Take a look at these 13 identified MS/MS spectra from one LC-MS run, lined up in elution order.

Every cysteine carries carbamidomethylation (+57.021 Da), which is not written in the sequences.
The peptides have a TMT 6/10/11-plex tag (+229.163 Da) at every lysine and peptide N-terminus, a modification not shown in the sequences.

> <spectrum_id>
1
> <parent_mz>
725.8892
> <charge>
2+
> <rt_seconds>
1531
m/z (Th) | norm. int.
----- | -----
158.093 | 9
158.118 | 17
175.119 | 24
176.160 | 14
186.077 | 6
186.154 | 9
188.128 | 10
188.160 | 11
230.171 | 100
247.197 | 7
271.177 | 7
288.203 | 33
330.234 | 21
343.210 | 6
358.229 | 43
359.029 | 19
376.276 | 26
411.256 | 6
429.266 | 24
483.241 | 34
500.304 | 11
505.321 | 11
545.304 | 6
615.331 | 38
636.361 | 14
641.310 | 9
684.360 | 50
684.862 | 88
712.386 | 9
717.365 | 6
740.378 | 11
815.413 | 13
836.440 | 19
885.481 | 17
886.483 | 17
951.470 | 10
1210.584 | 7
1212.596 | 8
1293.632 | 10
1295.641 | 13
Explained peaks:
| m/z | ion |
|---|---|
| 376.276 | y1 |
| 505.321 | y2 |
| 636.361 | y3 |
| 836.440 | y5 |
| 951.470 | y6 |
| 358.229 | b1 |
| 429.266 | b2 |
| 500.304 | b3 |
| 615.331 | b4 |
| 815.413 | b6 |
| 411.256 | b2-H2O |
| 330.234 | a1 |
| 230.171 | whole tag |
Top candidate: QAADAEMEK (prob. 99%)
Modified residues: only the fixed ones; Chemical formula: C55[13C]8H105N13[15N]2O21S; Protein: Plectin (Plec, Q9QXS1); Protein's organism: Mus musculus; Observed mass: 1449.764 Da

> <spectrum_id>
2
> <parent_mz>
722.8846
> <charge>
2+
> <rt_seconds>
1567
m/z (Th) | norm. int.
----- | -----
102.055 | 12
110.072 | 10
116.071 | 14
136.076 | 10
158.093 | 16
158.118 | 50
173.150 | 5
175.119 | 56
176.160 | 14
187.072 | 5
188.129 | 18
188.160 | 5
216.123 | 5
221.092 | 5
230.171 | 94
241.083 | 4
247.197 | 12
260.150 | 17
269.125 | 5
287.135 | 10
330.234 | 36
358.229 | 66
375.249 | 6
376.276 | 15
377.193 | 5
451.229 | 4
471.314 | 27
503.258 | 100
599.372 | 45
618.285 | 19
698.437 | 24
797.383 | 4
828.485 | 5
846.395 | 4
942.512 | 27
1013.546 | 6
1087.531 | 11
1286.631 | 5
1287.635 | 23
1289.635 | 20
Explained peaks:
| m/z | ion |
|---|---|
| 175.119 | y1 |
| 503.258 | y4 |
| 618.285 | y5 |
| 846.395 | y7 |
| 1087.531 | y9 |
| 358.229 | b1 |
| 471.314 | b2 |
| 599.372 | b3 |
| 698.437 | b4 |
| 942.512 | b6 |
| 1013.546 | b7 |
| 158.093 | y1-NH3 |
| 287.135 | y2-NH3 |
| 330.234 | a1 |
| 187.072 | int(DA) |
| 102.055 | Imm-E |
| 230.171 | whole tag |
Top candidate: QLQVEDAQER (prob. 99%)
Modified residues: only the fixed ones; Chemical formula: C57[13C]4H102N17[15N]O22; Protein: SH3 and multiple ankyrin repeat domains protein 3 (Shank3, Q4ACU6); Protein's organism: Mus musculus; Observed mass: 1443.755 Da

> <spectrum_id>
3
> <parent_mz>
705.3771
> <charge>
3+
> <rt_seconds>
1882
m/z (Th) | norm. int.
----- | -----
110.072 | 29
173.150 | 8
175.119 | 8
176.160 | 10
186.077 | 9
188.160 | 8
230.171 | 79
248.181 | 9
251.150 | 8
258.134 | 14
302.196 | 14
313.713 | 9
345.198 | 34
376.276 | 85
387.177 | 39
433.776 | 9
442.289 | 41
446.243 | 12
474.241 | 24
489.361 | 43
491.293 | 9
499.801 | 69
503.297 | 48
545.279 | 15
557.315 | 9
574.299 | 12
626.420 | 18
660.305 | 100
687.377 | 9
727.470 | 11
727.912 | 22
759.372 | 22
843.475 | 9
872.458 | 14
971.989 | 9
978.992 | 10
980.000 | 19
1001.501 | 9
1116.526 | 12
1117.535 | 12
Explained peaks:
| m/z | ion |
|---|---|
| 376.276 | y1 |
| 489.361 | y2 |
| 626.420 | y3 |
| 313.713 | y3²⁺ |
| 727.470 | y4 |
| 442.289 | y5²⁺ |
| 499.801 | y6²⁺ |
| 557.315 | y7²⁺ |
| 727.912 | y10²⁺ |
| 345.198 | b1 |
| 474.241 | b2 |
| 545.279 | b3 |
| 660.305 | b4 |
| 759.372 | b5 |
| 872.458 | b6 |
| 1001.501 | b7 |
| 1116.526 | b8 |
| 433.776 | y5-NH3²⁺ |
| 491.293 | y6-NH3²⁺ |
| 446.243 | a2 |
| 251.150 | int(HI) |
| 110.072 | Imm-H |
| 230.171 | whole tag |
| 1117.535 | b8 isotope |
Top candidate: DEADVLEDDRTHIK (prob. 99%)
Modified residues: only the fixed ones; Chemical formula: C84[13C]8H150N22[15N]2O32; Protein: Titin (Ttn, A2ASS6); Protein's organism: Mus musculus; Observed mass: 2113.109 Da

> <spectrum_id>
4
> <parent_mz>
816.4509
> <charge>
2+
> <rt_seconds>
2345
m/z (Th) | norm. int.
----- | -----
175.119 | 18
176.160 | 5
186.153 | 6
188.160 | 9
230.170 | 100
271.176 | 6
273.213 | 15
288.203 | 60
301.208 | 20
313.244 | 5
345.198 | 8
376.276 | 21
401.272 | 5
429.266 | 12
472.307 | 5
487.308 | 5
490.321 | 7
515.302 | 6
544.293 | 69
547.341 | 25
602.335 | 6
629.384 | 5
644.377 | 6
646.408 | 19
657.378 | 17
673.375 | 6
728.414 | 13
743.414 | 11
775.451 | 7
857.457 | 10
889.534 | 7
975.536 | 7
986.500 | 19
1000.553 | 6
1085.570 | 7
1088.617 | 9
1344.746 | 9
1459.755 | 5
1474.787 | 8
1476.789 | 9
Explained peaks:
| m/z | ion |
|---|---|
| 376.276 | y1 |
| 490.321 | y2 |
| 547.341 | y3 |
| 646.408 | y4 |
| 775.451 | y5 |
| 975.536 | y7 |
| 1088.617 | y8 |
| 301.208 | b1 |
| 429.266 | b2 |
| 544.293 | b3 |
| 657.378 | b4 |
| 728.414 | b5 |
| 857.457 | b6 |
| 986.500 | b7 |
| 1085.570 | b8 |
| 472.307 | y2-H2O |
| 629.384 | y4-NH3 |
| 273.213 | a1 |
| 401.272 | a2 |
| 230.170 | whole tag |
Top candidate: AQDLAEEVGNK (prob. 90%)
Modified residues: only the fixed ones; Chemical formula: C64[13C]8H120N16[15N]2O24; Protein: 43 kDa receptor-associated protein of the synapse (Rapsn, P12672); Protein's organism: Mus musculus; Observed mass: 1630.887 Da

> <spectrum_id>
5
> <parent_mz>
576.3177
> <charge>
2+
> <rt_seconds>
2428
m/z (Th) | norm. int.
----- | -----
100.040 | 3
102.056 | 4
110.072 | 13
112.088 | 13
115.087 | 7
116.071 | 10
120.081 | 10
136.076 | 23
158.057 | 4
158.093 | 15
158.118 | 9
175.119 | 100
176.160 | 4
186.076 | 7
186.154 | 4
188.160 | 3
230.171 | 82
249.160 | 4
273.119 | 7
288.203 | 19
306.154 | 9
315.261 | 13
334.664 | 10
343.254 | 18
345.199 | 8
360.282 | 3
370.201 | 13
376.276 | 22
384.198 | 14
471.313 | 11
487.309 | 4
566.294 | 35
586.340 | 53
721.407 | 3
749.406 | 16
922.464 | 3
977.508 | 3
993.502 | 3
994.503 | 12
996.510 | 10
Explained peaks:
| m/z | ion |
|---|---|
| 175.119 | y1 |
| 566.294 | y4 |
| 343.254 | b1 |
| 471.313 | b2 |
| 586.340 | b3 |
| 749.406 | b4 |
| 977.508 | b6 |
| 158.093 | y1-NH3 |
| 273.119 | y2-NH3 |
| 315.261 | a1 |
| 721.407 | a4 |
| 112.088 | Imm-R-NH3 |
| 136.076 | Imm-Y |
| 230.171 | whole tag |
Top candidate: LQDYIDR (prob. 90%)
Modified residues: only the fixed ones; Chemical formula: C48[13C]4H83N12[15N]O16; Protein: Rab11 family-interacting protein 3 (Rab11fip3, Q8CHD8); Protein's organism: Mus musculus; Observed mass: 1150.621 Da

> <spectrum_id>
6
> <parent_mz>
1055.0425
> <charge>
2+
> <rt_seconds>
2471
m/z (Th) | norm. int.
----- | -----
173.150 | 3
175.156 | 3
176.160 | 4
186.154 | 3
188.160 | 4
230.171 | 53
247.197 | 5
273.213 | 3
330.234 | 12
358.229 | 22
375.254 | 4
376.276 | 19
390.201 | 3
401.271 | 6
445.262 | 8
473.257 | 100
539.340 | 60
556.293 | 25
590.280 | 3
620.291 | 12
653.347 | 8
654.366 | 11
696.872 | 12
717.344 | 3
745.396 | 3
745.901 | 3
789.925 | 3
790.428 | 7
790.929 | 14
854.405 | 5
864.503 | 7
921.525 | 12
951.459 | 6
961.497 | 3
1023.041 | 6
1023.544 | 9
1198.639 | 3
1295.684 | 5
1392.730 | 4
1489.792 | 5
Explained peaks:
| m/z | ion |
|---|---|
| 376.276 | y1 |
| 539.340 | y2 |
| 654.366 | y3 |
| 864.503 | y5 |
| 921.525 | y6 |
| 1198.639 | y9 |
| 1295.684 | y10 |
| 1392.730 | y11 |
| 696.872 | y11²⁺ |
| 1489.792 | y12 |
| 745.396 | y12²⁺ |
| 358.229 | b1 |
| 473.257 | b2 |
| 620.291 | b3 |
| 717.344 | b4 |
| 556.293 | b3-CH4SO |
| 653.347 | b4-CH4SO |
| 961.497 | b8-CH4SO |
| 330.234 | a1 |
| 445.262 | a2 |
| 1023.041 | parent-CH4SO²⁺ |
| 230.171 | whole tag |
| 745.901 | y12²⁺ isotope |
| 1023.544 | parent-CH4SO²⁺ isotope |
Top candidate: QDM(+15.99)PPPGGYGPIDYK (prob. 99%)
Modified residues: oxidation on M3; Chemical formula: C90[13C]8H147N19[15N]2O28S; Protein: NADH dehydrogenase [ubiquinone] 1 alpha subcomplex subunit 13 (Ndufa13, Q9ERS2); Protein's organism: Mus musculus; Observed mass: 2108.070 Da

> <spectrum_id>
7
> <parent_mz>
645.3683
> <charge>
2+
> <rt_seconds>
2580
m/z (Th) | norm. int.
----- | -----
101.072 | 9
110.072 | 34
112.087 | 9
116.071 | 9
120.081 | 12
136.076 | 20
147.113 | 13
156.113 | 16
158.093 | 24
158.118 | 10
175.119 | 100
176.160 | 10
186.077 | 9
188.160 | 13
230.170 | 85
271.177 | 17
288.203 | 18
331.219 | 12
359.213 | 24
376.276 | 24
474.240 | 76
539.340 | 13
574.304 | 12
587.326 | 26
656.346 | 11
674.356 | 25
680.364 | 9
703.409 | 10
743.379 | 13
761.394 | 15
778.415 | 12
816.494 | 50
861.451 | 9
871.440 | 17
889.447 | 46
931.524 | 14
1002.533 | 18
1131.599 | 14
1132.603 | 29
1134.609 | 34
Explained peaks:
| m/z | ion |
|---|---|
| 175.119 | y1 |
| 288.203 | y2 |
| 703.409 | y6 |
| 816.494 | y7 |
| 931.524 | y8 |
| 359.213 | b1 |
| 474.240 | b2 |
| 587.326 | b3 |
| 674.356 | b4 |
| 761.394 | b5 |
| 889.447 | b6 |
| 1002.533 | b7 |
| 158.093 | y1-NH3 |
| 271.177 | y2-NH3 |
| 656.346 | b4-H2O |
| 743.379 | b5-H2O |
| 871.440 | b6-H2O |
| 331.219 | a1 |
| 861.451 | a6 |
| 101.072 | Imm-Q |
| 112.087 | Imm-R-NH3 |
| 230.170 | whole tag |
Top candidate: EDLSSQLLR (prob. 99%)
Modified residues: only the fixed ones; Chemical formula: C52[13C]4H97N14[15N]O19; Protein: Golgin subfamily A member 1 (Golga1, Q9CW79); Protein's organism: Mus musculus; Observed mass: 1288.722 Da

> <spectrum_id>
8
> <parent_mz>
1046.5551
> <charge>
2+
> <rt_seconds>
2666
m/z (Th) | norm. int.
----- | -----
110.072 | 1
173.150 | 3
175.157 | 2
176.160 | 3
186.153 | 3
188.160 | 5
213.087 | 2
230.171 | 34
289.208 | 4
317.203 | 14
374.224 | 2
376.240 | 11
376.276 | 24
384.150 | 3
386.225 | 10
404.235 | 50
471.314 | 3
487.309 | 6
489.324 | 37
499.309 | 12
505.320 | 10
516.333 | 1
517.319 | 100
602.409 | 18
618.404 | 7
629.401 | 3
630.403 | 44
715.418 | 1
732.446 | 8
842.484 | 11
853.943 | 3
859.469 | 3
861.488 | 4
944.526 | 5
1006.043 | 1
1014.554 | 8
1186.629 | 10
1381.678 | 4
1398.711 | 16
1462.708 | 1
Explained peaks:
| m/z | ion |
|---|---|
| 376.276 | y1 |
| 505.320 | y2 |
| 618.404 | y3 |
| 732.446 | y4 |
| 861.488 | y5 |
| 1462.708 | y11 |
| 317.203 | b1 |
| 404.235 | b2 |
| 517.319 | b3 |
| 630.403 | b4 |
| 842.484 | b6 |
| 487.309 | y2-H2O |
| 715.418 | y4-NH3 |
| 944.526 | y6-CH4SO |
| 1186.629 | y9-CH4SO |
| 1398.711 | y11-CH4SO |
| 386.225 | b2-H2O |
| 499.309 | b3-H2O |
| 289.208 | a1 |
| 376.240 | a2 |
| 489.324 | a3 |
| 602.409 | a4 |
| 1014.554 | parent-CH4SO²⁺ |
| 213.087 | int(PD) |
| 384.150 | int(PDGN) |
| 230.171 | whole tag |
Top candidate: SSLIPDGNAM(+15.99)ENLEK (prob. 99%)
Modified residues: oxidation on M10; Chemical formula: C83[13C]8H152N20[15N]2O31S; Protein: RING-type E3 ubiquitin transferase (Trim63, F8VPZ1); Protein's organism: Mus musculus; Observed mass: 2091.096 Da

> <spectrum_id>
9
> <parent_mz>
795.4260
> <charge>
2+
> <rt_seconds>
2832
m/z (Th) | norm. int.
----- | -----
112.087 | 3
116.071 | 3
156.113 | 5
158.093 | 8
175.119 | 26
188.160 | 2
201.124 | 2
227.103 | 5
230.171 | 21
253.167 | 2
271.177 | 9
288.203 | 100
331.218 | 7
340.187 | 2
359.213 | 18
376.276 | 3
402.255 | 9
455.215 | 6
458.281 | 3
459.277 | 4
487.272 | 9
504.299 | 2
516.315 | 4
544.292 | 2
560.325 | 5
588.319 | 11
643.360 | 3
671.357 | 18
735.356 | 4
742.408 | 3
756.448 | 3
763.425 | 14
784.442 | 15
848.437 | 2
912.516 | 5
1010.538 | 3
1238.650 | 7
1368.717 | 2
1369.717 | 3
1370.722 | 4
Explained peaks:
| m/z | ion |
|---|---|
| 175.119 | y1 |
| 288.203 | y2 |
| 516.315 | y4 |
| 742.408 | y6 |
| 359.213 | b1 |
| 487.272 | b2 |
| 588.319 | b3 |
| 735.356 | b4 |
| 848.437 | b5 |
| 158.093 | y1-NH3 |
| 271.177 | y2-NH3 |
| 671.357 | b4-CH4SO |
| 784.442 | b5-CH4SO |
| 1010.538 | b7-CH4SO |
| 1238.650 | b9-CH4SO |
| 331.218 | a1 |
| 459.277 | a2 |
| 560.325 | a3 |
| 763.425 | parent-CH4SO²⁺ |
| 227.103 | int(PE) |
| 340.187 | int(LPE) |
| 455.215 | int(PELD) |
| 112.087 | Imm-R-NH3 |
| 230.171 | whole tag |
Top candidate: EQTM(+15.99)LPELDLR (prob. 99%)
Modified residues: oxidation on M4; Chemical formula: C65[13C]4H117N16[15N]O23S; Protein: Titin (Ttn, A2ASS6); Protein's organism: Mus musculus; Observed mass: 1588.837 Da

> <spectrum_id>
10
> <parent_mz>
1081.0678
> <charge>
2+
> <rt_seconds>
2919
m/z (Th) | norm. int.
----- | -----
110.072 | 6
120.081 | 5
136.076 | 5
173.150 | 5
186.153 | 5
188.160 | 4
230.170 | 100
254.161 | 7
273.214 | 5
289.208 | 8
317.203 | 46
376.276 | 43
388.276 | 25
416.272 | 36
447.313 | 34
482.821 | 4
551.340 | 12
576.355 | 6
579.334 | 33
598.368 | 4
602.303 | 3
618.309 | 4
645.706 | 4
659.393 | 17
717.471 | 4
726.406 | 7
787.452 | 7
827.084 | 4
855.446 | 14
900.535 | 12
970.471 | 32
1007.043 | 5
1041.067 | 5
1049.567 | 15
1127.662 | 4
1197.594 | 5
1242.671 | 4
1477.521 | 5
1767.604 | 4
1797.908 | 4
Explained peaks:
| m/z | ion |
|---|---|
| 376.276 | y1 |
| 447.313 | y2 |
| 576.355 | y3 |
| 317.203 | b1 |
| 416.272 | b2 |
| 579.334 | b3 |
| 726.406 | b4 |
| 855.446 | b5 |
| 970.471 | b6 |
| 1197.594 | b8 |
| 659.393 | y4-CH4SO |
| 787.452 | y5-CH4SO |
| 900.535 | y6-CH4SO |
| 1127.662 | y8-CH4SO |
| 289.208 | a1 |
| 388.276 | a2 |
| 551.340 | a3 |
| 120.081 | Imm-F |
| 136.076 | Imm-Y |
| 230.170 | whole tag |
Top candidate: SVYFEDVQLQM(+15.99)EAK (prob. 99%)
Modified residues: oxidation on M11; Chemical formula: C91[13C]8H155N19[15N]2O30S; Protein: Eukaryotic elongation factor 2 kinase (Eef2k, O08796); Protein's organism: Mus musculus; Observed mass: 2160.121 Da

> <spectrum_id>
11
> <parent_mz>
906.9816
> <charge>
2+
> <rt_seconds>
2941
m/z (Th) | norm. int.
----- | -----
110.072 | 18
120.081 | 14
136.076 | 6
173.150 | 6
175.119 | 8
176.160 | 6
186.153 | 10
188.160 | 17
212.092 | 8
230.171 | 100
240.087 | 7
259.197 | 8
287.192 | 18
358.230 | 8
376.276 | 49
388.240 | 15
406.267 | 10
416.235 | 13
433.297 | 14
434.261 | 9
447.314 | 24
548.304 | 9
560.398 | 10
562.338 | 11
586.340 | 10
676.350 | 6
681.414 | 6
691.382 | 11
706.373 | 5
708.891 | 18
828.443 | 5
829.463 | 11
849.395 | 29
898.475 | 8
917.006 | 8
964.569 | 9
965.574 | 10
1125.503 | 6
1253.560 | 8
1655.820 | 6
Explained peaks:
| m/z | ion |
|---|---|
| 376.276 | y1 |
| 447.314 | y2 |
| 560.398 | y3 |
| 964.569 | y6 |
| 287.192 | b1 |
| 434.261 | b2 |
| 548.304 | b3 |
| 849.395 | b6 |
| 1125.503 | b8 |
| 1253.560 | b9 |
| 259.197 | a1 |
| 406.267 | a2 |
| 898.475 | parent-NH3²⁺ |
| 120.081 | Imm-F |
| 230.171 | whole tag |
| 965.574 | y6 isotope |
Top candidate: GFNGEDFEQLAK (prob. 99%)
Modified residues: only the fixed ones; Chemical formula: C76[13C]8H127N17[15N]2O25; Protein: Consortin (Cnst, Q8CBC4); Protein's organism: Mus musculus; Observed mass: 1811.949 Da

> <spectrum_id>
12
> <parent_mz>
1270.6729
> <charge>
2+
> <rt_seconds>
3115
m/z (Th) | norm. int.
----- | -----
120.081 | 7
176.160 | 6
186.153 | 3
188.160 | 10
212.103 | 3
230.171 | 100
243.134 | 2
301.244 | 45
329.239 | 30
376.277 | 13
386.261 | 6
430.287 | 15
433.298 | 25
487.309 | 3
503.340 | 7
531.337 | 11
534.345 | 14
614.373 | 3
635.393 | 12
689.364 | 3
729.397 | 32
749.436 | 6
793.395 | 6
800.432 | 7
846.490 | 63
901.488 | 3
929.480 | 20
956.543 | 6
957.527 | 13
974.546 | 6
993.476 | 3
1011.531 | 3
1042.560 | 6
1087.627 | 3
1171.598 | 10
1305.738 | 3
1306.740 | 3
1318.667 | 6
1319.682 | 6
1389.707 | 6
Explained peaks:
| m/z | ion |
|---|---|
| 376.277 | y1 |
| 433.298 | y2 |
| 534.345 | y3 |
| 635.393 | y4 |
| 749.436 | y5 |
| 846.490 | y6 |
| 974.546 | y7 |
| 1087.627 | y8 |
| 1305.738 | y10 |
| 329.239 | b1 |
| 430.287 | b2 |
| 531.337 | b3 |
| 793.395 | b5 |
| 993.476 | b7 |
| 956.543 | y7-H2O |
| 957.527 | y7-NH3 |
| 614.373 | b4-CH4SO |
| 729.397 | b5-CH4SO |
| 800.432 | b6-CH4SO |
| 929.480 | b7-CH4SO |
| 1042.560 | b8-CH4SO |
| 1318.667 | b10-CH4SO |
| 1389.707 | b11-CH4SO |
| 301.244 | a1 |
| 503.340 | a3 |
| 212.103 | int(PN) |
| 243.134 | int(EL) |
| 120.081 | Imm-F |
| 230.171 | whole tag |
| 1306.740 | y10 isotope |
| 1319.682 | b10-CH4SO isotope |
Top candidate: VTTM(+15.99)DAELEFAIQPNTTGK (prob. 99%)
Modified residues: oxidation on M4; Chemical formula: C105[13C]8H184N24[15N]2O37S; Observed mass: 2539.331 Da

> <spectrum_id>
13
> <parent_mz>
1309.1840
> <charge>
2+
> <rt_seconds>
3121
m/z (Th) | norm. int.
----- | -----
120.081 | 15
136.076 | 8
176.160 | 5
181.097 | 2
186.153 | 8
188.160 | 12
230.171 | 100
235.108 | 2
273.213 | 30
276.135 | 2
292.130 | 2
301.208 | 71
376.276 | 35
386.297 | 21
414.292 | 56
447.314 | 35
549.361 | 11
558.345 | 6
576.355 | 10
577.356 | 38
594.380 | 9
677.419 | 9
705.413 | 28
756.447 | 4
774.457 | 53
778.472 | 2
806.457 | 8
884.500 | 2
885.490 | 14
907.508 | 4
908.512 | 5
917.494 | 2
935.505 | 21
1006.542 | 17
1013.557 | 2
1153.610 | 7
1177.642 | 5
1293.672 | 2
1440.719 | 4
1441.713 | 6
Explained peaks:
| m/z | ion |
|---|---|
| 376.276 | y1 |
| 447.314 | y2 |
| 576.355 | y3 |
| 774.457 | y5 |
| 1177.642 | y8 |
| 301.208 | b1 |
| 414.292 | b2 |
| 577.356 | b3 |
| 705.413 | b4 |
| 806.457 | b5 |
| 935.505 | b6 |
| 1006.542 | b7 |
| 1153.610 | b8 |
| 1440.719 | b11 |
| 558.345 | y3-H2O |
| 756.447 | y5-H2O |
| 884.500 | y6-H2O |
| 885.490 | y6-NH3 |
| 1013.557 | y7-NH3 |
| 917.494 | b6-H2O |
| 273.213 | a1 |
| 386.297 | a2 |
| 549.361 | a3 |
| 677.419 | a4 |
| 778.472 | a5 |
| 907.508 | a6 |
| 276.135 | int(FQ) |
| 292.130 | int(YQ) |
| 120.081 | Imm-F |
| 136.076 | Imm-Y |
| 230.171 | whole tag |
| 1441.713 | b11 isotope |
Top candidate: ALYQTEAFTADFQQPTEAK (prob. 99%)
Modified residues: only the fixed ones; Chemical formula: C113[13C]8H183N25[15N]2O37; Protein: Serine protease inhibitor A3K (Serpina3k, P07759); Protein's organism: Mus musculus; Observed mass: 2616.353 Da

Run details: Sample species: Mus musculus. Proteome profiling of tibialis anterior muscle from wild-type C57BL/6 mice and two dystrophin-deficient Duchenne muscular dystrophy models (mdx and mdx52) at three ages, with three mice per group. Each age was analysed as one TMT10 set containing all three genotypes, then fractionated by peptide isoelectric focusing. Proteolytic enzyme: trypsin. Instrument: Q Exactive (fragmentation by HCD).